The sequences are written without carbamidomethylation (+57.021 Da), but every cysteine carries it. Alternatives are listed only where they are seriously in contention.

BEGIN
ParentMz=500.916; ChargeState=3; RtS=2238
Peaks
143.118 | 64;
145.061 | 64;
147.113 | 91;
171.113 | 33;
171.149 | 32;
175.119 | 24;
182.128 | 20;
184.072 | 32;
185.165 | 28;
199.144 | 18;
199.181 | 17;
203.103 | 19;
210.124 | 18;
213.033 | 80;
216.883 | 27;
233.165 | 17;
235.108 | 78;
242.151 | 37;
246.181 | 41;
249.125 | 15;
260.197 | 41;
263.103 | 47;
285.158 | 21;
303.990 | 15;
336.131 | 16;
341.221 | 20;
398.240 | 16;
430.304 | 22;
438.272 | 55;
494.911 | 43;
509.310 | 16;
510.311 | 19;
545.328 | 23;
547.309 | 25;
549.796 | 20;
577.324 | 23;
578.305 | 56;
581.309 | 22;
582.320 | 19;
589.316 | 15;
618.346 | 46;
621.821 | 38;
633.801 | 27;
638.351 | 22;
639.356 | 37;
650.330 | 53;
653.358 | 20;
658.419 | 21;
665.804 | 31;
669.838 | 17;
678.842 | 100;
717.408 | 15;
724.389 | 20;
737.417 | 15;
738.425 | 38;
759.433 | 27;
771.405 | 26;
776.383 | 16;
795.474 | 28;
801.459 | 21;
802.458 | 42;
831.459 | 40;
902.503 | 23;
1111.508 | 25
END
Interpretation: GSGGSGSSEHLDALVK
ID confidence: secure
Not ruled out: nothing close
Modifications: none | Elemental formula: C61H101N19O25 | Calculated monoisotopic mass: 1499.7216 Da | Explained intensity: 33% | Backbone bonds with an ion: 11 of 15 | Source protein: Glutaredoxin-related protein 5, mitochondrial (GLRX5, A6QLZ6) | Observed mass: 1499.726 Da | Termini: one end was not made by the enzyme | Order not shown by the fragments: G1-S2, S7-E9, A13-L14
Peaks accounted for: 145.06 is b2, 147.11 is y1, 184.07 is b3-H2O, 246.18 is y2, 398.24 is y7++, 430.30 is y4, 494.91 is prec-H2O+++, 545.33 is y5, 549.80 is y10++, 578.31 is y11++, 621.82 is y12++, 650.33 is y13++, 658.42 is y6, 669.84 is y14-H2O++, 678.84 is y14++, 795.47 is y7

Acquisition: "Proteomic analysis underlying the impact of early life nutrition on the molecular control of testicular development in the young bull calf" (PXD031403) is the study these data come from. Biological source: Bos taurus. The sample: material: testes parenchyma. The digest was prepared with trypsin. Fragmentation: HCD; instrument: Q Exactive.